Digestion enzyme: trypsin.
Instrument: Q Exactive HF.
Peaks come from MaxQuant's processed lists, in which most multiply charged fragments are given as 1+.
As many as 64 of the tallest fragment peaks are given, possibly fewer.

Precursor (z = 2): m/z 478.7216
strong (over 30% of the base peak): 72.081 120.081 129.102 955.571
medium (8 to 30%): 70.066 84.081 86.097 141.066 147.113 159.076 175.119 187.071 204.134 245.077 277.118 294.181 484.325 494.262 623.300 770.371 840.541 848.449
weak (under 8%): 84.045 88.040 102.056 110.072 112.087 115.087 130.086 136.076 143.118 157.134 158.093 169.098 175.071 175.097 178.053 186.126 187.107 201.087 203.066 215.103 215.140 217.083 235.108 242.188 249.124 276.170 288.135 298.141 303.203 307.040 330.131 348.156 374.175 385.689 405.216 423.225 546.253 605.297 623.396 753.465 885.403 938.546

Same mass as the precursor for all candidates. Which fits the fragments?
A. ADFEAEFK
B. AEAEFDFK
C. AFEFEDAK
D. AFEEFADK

Option A. Match counts for b and y ions: 9 for A, 4 for B, 3 for C and 3 for D.

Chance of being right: 0.99
Identified fragments: imm. F at 120.08 | y(1)-H2O at 129.10 | y(2) at 294.18 | y(4) at 494.26 | a(2) at 159.08 | b(2) at 187.07 | y(6) at 770.37 | y(5) at 623.30 | imm. K-NH3 at 84.08 | y(1) at 147.11 | y(3)-H2O at 405.22 | y(1)-NH3 at 130.09 | internal-FEA at 348.16 | imm. E-H2O at 84.05 | y(7) at 885.40 | y(5)-H2O at 605.30 | y(3) at 423.23 | internal-EAE at 330.13 | y(2)-H2O at 276.17 | imm. D at 88.04 | imm. E at 102.06 | y(6)^2+ at 385.69